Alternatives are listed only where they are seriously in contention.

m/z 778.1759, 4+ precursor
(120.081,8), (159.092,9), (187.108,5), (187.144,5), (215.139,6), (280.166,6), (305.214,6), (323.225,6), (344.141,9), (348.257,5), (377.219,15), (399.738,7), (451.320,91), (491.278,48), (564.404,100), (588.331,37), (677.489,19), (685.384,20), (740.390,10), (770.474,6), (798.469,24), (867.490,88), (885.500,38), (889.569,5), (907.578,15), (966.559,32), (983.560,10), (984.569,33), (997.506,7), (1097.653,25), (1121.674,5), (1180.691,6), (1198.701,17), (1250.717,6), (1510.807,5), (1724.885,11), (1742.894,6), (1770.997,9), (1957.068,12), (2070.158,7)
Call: (tmtpro)-GEPPLSVLTQDSMTVEDVETLIK(tmtpro) (prob. 0.99)
PTMs: a TMTpro tag on the N-terminus and a TMTpro tag on K23; Chemical formula: C124[13C]14H231N27[15N]4O46S; Calculated mass: 3108.6761 Da; Precursor mass error: -0.5 ppm; Explained intensity: 83%; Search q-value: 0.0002; Protein: H(+)/Cl(-) exchange transporter 4 (Clcn4, P51794); Protein's organism: Rattus norvegicus; Residues the ladder does not order: G1-E2, Q10-V15, D17-V18, E19-T20
Peak identities: y1 at 451.320; y2 at 564.404; y3 at 677.489; y5 at 907.578; y7 at 1121.674; y8 at 1250.717; b2 at 491.278; b3 at 588.331; b4 at 685.384; b5 at 798.469; b6 at 885.500; b7 at 984.569; b8 at 1097.653; b9 at 1198.701; y5-H2O at 889.569; b6-H2O at 867.490; b7-H2O at 966.559; b9-H2O at 1180.691; b12-H2O at 1510.807; b14-H2O at 1742.894; a5 at 770.474; internal SV at 187.108; internal LT-CO at 187.144; internal LT at 215.139; intact tag at 305.214

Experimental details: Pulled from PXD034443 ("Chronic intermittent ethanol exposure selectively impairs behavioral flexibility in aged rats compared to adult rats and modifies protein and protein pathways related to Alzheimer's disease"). The specimen is from Rattus norvegicus. Conditions of this sample: material: hippocampus; time: aged (70 weeks old at start); tmt mix: ethanol gavage and water gavage rats; fraction: 21. Digestion enzyme: trypsin. Acquisition was done on Q Exactive HF.